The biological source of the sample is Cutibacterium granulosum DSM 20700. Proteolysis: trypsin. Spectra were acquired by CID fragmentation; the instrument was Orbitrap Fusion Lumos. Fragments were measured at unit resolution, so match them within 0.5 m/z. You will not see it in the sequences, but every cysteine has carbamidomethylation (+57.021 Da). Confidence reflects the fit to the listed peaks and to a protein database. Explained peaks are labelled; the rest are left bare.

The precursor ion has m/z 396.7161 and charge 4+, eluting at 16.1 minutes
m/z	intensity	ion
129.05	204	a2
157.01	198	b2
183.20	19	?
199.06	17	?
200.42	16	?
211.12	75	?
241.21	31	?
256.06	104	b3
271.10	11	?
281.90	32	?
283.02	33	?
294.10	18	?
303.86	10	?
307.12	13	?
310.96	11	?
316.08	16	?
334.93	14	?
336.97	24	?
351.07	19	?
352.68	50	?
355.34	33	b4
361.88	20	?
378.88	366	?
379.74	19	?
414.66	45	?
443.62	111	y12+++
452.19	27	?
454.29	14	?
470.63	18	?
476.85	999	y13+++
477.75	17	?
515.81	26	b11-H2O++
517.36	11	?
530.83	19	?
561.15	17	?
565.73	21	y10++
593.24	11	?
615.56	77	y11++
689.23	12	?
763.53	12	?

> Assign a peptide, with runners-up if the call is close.
GVVVVVHGATEHHSR (confidence 0.99)

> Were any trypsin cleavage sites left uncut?
Missed sites: 0.

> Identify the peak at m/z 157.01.
m/z 157.01 is identified as b2, representing the first 2 residues (GV), charge 1+.